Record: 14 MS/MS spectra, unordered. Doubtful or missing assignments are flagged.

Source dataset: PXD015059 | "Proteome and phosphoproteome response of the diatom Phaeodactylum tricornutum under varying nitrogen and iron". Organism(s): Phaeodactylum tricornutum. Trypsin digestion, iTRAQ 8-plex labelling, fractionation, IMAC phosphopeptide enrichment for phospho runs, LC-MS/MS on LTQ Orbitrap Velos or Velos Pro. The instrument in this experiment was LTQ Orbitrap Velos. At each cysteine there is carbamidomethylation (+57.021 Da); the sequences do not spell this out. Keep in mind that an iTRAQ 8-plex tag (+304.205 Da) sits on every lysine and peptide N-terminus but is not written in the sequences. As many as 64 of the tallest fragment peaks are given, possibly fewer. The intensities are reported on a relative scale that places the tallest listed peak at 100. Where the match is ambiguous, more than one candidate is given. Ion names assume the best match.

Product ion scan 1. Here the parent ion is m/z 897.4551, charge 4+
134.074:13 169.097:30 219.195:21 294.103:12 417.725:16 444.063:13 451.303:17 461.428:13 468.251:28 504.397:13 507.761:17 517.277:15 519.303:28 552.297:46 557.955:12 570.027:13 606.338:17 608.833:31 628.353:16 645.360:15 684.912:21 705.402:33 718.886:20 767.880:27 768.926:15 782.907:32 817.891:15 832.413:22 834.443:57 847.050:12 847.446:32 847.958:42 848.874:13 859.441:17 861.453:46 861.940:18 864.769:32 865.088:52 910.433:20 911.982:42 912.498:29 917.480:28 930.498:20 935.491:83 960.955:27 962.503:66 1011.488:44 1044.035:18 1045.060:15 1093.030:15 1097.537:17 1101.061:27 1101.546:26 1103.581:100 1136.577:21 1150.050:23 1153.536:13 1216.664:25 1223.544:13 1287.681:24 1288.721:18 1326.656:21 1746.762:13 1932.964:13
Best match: not identified

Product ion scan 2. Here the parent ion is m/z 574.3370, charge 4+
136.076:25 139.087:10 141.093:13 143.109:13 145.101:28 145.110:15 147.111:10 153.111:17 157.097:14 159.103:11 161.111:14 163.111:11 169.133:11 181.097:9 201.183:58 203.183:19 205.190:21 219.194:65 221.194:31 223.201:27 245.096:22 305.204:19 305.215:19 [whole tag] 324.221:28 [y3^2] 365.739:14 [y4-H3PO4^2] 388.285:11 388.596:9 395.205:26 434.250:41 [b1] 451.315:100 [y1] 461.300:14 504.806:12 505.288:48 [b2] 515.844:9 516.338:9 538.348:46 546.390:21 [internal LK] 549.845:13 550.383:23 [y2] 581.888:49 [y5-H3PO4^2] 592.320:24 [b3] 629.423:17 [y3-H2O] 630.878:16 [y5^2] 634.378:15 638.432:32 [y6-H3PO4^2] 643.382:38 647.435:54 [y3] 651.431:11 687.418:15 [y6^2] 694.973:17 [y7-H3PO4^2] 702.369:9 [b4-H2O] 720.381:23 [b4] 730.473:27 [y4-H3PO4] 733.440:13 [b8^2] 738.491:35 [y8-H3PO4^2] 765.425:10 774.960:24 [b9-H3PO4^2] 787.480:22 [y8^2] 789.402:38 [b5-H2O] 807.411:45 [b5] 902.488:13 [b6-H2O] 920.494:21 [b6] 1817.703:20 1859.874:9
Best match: EASQSLLKT[Phospho]PVK as its M+1 isotope
Assignment confidence: near certain, 99%
Elemental formula: C78[13C]21H174N24[15N]3O31P
Share of listed intensity explained: 52%
Cleavages seen: 11 of 11

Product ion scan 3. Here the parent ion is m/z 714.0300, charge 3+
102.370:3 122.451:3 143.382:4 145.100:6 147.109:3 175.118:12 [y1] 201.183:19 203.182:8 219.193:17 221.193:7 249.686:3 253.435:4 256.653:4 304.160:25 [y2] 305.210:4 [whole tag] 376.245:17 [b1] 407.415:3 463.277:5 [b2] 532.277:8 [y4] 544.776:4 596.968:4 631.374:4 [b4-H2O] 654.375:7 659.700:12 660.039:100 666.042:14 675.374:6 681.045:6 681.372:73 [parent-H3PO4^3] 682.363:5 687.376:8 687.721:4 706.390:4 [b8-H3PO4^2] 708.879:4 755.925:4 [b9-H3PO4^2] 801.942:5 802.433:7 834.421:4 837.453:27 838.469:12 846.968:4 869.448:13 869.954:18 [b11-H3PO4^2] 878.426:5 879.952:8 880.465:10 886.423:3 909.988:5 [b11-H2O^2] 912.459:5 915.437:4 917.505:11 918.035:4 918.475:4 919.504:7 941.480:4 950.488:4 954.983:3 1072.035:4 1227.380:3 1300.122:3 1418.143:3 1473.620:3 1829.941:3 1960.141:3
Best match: ASVSKS[Phospho]NM[Oxidation]VVEER
Assignment confidence: toss-up, 55%
Other candidates: ASVS[Phospho]KSNM[Oxidation]VVEER - toss-up, 45%
The peaks do not settle the modification site.

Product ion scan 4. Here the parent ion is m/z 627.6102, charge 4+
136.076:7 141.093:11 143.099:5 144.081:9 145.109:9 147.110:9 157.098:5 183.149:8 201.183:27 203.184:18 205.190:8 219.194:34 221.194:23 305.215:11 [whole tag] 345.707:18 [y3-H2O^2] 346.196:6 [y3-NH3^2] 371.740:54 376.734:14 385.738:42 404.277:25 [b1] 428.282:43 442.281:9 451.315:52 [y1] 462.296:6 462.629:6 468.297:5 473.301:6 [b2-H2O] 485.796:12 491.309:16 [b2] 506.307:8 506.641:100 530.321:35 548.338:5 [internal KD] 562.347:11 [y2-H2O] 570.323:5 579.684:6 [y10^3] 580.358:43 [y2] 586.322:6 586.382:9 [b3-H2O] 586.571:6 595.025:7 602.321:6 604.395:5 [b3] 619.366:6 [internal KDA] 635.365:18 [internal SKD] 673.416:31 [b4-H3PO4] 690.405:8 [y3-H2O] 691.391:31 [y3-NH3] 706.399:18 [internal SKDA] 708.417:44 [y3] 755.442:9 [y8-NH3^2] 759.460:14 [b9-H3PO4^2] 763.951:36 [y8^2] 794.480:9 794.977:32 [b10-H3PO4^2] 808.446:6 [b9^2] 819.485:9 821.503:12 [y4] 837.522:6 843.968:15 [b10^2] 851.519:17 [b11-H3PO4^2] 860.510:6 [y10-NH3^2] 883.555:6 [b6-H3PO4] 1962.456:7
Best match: VSIS[Phospho]PISKDAIQEK
Assignment confidence: near certain, 99%
Elemental formula: C87[13C]21H188N26[15N]3O35P
Share of listed intensity explained: 48%
Cleavages seen: 10 of 13

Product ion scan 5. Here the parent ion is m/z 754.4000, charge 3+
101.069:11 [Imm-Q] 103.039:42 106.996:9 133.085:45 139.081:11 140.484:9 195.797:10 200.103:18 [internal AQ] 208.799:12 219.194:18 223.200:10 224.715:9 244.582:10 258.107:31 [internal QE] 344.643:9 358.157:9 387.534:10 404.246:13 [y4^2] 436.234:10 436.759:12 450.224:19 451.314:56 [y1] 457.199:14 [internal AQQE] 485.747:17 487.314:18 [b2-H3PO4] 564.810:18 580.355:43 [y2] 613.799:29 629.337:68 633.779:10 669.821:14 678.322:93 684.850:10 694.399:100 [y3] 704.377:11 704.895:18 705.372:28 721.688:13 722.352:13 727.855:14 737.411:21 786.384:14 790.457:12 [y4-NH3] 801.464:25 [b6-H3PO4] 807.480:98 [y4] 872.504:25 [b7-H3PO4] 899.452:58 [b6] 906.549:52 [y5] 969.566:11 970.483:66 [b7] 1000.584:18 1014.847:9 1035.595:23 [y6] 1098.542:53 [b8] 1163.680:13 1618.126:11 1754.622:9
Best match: S[Phospho]ISGGIAQQEVLNEK
Assignment confidence: very likely, 85%
Other candidates: SIS[Phospho]GGIAQQEVLNEK - long shot, 10%
The peaks do not settle the modification site.
Elemental formula: C80[13C]14H162N25[15N]2O34P
Share of listed intensity explained: 50%
Cleavages seen: 9 of 14

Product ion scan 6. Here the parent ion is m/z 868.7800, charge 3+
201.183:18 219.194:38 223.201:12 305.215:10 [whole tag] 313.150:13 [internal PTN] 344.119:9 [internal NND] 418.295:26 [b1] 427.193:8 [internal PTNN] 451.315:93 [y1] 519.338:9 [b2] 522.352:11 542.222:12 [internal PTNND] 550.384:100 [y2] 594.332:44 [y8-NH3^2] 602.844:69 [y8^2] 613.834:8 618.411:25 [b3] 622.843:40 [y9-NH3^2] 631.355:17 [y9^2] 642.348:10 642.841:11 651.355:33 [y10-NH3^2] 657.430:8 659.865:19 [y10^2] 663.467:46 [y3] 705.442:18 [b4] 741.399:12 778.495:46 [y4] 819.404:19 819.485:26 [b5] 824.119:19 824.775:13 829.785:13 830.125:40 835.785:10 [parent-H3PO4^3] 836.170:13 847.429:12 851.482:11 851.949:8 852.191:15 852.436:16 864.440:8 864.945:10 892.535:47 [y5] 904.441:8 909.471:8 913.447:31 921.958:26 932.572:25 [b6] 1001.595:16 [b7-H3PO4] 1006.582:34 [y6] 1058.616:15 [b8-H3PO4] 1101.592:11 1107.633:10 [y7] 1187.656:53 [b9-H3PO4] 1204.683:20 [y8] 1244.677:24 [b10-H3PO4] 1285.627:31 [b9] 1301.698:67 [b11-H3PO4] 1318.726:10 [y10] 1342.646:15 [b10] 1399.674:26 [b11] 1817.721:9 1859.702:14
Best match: LTVSNLS[Phospho]GEGGPTNNDIVK as its M+1 isotope
Assignment confidence: near certain, 99%
Elemental formula: C94[13C]14H184N29[15N]2O40P
Share of listed intensity explained: 71%
Cleavages seen: 16 of 18

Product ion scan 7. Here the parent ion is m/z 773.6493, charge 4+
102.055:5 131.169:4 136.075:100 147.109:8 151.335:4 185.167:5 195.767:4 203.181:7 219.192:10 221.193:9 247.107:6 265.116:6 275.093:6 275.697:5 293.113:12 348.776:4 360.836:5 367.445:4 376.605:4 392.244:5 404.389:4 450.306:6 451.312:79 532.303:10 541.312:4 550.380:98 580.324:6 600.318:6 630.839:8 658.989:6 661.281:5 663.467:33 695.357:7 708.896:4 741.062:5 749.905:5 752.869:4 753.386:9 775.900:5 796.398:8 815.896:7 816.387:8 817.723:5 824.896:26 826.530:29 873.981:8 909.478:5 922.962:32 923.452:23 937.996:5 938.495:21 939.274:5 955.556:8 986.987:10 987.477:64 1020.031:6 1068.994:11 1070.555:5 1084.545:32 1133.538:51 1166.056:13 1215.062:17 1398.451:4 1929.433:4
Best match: no confident match

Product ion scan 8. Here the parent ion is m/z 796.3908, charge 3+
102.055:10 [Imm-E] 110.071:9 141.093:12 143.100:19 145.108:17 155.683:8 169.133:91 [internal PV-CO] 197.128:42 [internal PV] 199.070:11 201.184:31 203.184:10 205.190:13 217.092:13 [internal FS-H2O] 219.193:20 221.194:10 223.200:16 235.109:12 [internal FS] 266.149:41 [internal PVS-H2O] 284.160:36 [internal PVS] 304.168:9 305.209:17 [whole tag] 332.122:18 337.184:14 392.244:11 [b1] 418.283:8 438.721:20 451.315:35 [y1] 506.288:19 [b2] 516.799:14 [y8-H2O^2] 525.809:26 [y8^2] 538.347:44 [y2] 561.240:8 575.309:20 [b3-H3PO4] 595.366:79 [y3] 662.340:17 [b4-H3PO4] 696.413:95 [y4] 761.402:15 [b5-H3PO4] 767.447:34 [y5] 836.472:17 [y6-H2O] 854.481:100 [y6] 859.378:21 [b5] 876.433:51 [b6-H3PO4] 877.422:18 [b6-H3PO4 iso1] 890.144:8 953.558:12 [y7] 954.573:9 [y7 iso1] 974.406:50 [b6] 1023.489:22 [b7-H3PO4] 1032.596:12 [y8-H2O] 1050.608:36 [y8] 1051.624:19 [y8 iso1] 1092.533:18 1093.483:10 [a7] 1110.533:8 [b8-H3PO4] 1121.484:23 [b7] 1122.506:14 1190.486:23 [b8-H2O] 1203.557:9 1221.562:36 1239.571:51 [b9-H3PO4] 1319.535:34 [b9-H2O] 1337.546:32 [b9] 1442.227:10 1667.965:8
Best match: SNS[Phospho]SVDFSEPVSATGSK
Assignment confidence: very likely, 85%
Other candidates: SNSS[Phospho]VDFSEPVSATGSK - long shot, 15%
The peaks do not settle the modification site.
Elemental formula: C84[13C]14H160N25[15N]2O39P
Share of listed intensity explained: 77%
Cleavages seen: 13 of 16

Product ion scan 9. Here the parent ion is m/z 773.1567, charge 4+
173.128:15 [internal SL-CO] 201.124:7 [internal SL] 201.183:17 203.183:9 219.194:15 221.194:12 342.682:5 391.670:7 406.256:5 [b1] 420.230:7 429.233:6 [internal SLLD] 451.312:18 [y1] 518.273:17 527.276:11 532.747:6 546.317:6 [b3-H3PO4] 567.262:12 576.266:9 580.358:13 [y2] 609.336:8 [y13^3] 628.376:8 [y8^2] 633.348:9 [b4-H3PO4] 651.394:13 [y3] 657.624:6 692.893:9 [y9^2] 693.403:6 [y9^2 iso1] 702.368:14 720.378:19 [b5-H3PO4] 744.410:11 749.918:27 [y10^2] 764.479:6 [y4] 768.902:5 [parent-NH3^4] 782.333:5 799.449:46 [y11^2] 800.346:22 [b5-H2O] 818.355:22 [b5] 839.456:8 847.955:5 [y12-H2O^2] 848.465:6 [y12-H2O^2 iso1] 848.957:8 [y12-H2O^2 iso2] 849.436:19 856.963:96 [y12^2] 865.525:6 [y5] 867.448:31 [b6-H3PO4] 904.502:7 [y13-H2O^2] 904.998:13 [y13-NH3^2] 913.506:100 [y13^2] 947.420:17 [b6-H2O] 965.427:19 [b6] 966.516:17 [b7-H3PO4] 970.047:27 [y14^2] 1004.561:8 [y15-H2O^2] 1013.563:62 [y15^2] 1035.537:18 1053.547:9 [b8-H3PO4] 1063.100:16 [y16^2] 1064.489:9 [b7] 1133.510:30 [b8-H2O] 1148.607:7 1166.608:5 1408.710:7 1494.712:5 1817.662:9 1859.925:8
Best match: TAS[Phospho]SSFVSLLDVNERPHTLAEK
Assignment confidence: very likely, 85%
Other candidates: TASS[Phospho]SFVSLLDVNERPHTLAEK - long shot, 5%; T[Phospho]ASSSFVSLLDVNERPHTLAEK - long shot, 5%
The peaks do not settle the modification site.
Elemental formula: C118[13C]14H218N35[15N]2O45P
Share of listed intensity explained: 75%
Cleavages seen: 16 of 21

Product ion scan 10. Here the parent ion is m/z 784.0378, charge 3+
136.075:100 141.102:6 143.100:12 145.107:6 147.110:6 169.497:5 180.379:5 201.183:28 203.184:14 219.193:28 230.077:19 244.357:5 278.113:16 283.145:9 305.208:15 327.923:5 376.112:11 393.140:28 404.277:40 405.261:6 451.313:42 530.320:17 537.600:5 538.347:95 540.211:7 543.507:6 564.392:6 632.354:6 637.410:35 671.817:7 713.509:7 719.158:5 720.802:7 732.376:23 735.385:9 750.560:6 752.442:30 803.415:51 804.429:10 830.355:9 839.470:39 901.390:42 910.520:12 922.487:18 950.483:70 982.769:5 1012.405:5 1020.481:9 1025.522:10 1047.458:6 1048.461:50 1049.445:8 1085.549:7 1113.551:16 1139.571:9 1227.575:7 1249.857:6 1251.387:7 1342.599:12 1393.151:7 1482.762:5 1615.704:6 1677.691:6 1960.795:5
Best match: unknown

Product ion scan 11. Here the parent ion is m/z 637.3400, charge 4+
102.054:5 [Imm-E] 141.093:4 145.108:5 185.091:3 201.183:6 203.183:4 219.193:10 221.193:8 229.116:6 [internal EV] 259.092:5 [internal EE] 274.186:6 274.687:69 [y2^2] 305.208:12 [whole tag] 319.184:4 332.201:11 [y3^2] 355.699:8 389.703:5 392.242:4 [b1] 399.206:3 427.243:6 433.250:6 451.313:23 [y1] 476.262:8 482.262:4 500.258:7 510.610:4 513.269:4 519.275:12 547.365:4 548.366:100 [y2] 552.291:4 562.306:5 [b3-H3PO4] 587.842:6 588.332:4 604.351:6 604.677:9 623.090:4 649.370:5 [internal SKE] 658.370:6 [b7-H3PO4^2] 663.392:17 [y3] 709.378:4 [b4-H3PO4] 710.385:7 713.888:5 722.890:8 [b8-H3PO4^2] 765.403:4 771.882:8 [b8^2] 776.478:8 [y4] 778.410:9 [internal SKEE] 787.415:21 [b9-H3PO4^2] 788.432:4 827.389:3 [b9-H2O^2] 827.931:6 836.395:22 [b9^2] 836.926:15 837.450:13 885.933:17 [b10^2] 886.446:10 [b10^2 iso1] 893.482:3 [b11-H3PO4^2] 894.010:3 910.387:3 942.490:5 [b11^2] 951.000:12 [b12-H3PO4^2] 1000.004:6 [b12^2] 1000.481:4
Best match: STS[Phospho]FSSKEEVIDPK
Assignment confidence: long shot, 35%
Other candidates: ST[Phospho]SFSSKEEVIDPK - long shot, 25%; STSFS[Phospho]SKEEVIDPK - long shot, 20%; STSFSS[Phospho]KEEVIDPK - long shot, 15%
The peaks do not settle the modification site.

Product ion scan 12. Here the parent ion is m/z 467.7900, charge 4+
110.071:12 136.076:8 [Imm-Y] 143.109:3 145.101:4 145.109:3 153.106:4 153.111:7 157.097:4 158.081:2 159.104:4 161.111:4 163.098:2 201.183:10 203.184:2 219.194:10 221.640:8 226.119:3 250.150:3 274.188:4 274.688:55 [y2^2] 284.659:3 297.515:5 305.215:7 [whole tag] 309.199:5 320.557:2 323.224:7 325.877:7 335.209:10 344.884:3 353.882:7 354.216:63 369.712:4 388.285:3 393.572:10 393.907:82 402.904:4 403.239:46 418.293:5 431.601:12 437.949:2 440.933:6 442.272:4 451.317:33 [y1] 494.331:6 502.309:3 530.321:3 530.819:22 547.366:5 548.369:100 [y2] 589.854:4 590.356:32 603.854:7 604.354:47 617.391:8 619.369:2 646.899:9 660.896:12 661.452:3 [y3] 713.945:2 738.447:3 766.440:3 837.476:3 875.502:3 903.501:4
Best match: Y[Phospho]NKIIPK
Assignment confidence: very likely, 90%
Elemental formula: C63[13C]21H143N19[15N]3O22P
Share of listed intensity explained: 27%
Cleavages seen: 3 of 6

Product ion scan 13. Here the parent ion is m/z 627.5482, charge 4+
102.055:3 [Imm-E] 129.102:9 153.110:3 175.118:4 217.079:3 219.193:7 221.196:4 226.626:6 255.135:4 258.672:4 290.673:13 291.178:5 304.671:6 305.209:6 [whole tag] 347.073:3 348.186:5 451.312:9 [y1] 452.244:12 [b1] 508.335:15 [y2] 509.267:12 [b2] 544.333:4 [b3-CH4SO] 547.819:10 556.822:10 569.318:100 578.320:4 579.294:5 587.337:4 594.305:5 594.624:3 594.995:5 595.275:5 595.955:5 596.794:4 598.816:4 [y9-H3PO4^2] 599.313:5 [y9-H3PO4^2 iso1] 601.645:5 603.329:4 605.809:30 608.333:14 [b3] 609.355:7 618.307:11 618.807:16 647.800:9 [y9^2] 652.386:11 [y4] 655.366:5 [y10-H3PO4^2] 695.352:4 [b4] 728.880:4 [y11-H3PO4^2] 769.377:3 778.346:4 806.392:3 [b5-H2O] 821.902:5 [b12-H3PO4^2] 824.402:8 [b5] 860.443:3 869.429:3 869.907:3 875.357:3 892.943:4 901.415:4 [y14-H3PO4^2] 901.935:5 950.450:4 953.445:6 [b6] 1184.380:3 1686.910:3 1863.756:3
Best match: M[Oxidation]GVSEEM[Oxidation]LGRS[Phospho]FN[Deamidated]GSGK
Assignment confidence: very likely, 90%
Elemental formula: C87[13C]14H168N27[15N]2O38PS2
Share of listed intensity explained: 29%
Cleavages seen: 10 of 16

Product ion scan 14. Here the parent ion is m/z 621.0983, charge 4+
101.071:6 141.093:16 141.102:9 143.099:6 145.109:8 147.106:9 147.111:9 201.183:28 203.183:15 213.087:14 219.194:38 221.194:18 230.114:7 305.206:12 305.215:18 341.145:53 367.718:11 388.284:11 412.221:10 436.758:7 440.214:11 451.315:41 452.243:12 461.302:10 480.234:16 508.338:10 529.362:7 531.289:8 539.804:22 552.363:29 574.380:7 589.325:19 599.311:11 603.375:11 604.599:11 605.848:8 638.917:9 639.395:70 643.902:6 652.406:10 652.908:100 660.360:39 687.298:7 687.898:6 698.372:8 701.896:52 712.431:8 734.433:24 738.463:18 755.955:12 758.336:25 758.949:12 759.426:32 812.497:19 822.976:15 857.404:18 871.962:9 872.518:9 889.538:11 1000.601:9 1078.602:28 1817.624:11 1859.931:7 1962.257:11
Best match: no confident match